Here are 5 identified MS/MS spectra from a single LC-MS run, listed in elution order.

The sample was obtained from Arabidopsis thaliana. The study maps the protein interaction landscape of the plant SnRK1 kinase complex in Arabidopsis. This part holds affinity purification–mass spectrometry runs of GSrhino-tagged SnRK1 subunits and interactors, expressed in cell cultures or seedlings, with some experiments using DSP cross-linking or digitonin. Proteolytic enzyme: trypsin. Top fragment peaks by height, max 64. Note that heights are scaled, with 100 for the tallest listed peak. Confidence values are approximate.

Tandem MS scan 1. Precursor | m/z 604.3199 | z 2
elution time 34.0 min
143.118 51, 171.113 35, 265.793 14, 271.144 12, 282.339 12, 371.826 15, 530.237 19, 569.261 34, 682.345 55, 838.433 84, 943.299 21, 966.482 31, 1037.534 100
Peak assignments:
143.12,a2
171.11,b2
569.26,y5
682.35,y6
838.43,y8
966.48,y10
1037.53,y11
Proposed peptide: AVAGAGVLSGYDK
Certainty: strong, 90%
Molecular formula: C53H86N14O18
Precursor mass error: +0.7 ppm
Protein match: ADP,ATP carrier protein 1, mitochondrial (AAC1, P31167)

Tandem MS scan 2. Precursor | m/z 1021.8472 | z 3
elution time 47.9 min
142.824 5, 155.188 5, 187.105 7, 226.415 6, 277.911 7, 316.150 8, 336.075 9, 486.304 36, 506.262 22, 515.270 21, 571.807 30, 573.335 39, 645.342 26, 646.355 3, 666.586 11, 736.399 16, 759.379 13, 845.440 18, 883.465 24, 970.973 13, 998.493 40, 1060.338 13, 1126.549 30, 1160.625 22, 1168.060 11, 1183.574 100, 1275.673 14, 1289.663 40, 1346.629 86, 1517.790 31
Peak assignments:
316.15,int. IDS
486.30,y4
515.27,b10-H2O²⁺
571.81,b11-H2O²⁺
573.34,y5
645.34,b12²⁺
646.36,b6
736.40,y6
759.38,b14²⁺
845.44,b8
883.47,y7
998.49,y8
1126.55,y10
1160.63,b11
1183.57,y11
1289.66,b12
1346.63,y12
1517.79,b14
Proposed peptide: RTLSSTAQTTIEIDSLYGGADFYSPITR
Certainty: strong, 90%
Molecular formula: C134H211N35O47
Precursor mass error: +0.0 ppm
Protein match: Heat shock 70 kDa protein 2 (HSP70-2, P22954)

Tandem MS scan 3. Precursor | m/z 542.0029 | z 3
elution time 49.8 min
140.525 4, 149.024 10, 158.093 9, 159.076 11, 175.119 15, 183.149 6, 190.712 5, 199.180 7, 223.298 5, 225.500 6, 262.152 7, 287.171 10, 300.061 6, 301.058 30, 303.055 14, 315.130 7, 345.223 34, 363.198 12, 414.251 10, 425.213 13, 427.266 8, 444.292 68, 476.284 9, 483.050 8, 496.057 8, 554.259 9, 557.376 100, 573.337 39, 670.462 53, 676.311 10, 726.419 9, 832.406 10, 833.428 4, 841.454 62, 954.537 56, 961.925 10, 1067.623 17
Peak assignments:
158.09,y1-NH3
175.12,y1
315.13,int. AAGD
345.22,y3
414.25,b3
427.27,y4-NH3
444.29,y4
557.38,y5
670.46,y6
841.45,b8
954.54,b9
1067.62,b10
Proposed peptide: KVWIAAGDIILVGLR
Certainty: very strong, 99%
Molecular formula: C77H130N20O18
Precursor mass error: -0.2 ppm

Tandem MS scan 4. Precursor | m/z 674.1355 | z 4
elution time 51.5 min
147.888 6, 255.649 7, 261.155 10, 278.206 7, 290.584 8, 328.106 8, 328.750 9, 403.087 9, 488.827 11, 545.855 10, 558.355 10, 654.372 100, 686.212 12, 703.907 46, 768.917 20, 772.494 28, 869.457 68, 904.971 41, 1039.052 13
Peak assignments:
261.16,y2
488.83,b8²⁺
654.37,b11²⁺
703.91,b12²⁺
772.49,y7
869.46,b15²⁺
904.97,b16²⁺
1039.05,b19-NH3²⁺
Proposed peptide: RQRPLLIVSEDVESDALATLILNK
Certainty: strong, 90%
Molecular formula: C118H205N33O38
Precursor mass error: +0.2 ppm

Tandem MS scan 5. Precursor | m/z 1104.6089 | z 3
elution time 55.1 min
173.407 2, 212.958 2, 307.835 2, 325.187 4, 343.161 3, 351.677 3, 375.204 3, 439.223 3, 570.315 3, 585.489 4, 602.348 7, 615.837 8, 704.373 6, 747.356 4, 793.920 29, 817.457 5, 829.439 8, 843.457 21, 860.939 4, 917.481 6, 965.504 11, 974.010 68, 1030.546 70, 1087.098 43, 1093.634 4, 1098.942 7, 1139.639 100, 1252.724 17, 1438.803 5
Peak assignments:
325.19,int. PLN
343.16,int. QDV
375.20,int. FNL
570.32,y10²⁺
602.35,y5
615.84,b10²⁺
704.37,b6
793.92,b13²⁺
817.46,b7
843.46,b14²⁺
965.50,b16-NH3²⁺
974.01,b16²⁺
1030.55,b17²⁺
1087.10,b18²⁺
1098.94,parent-NH3³⁺
1139.64,y10
1252.72,y11
Proposed peptide: LPLNHEILYHLQDVFNLLPNLNVNELVK
Certainty: strong, 90%
Molecular formula: C154H243N39O42
Precursor mass error: -0.9 ppm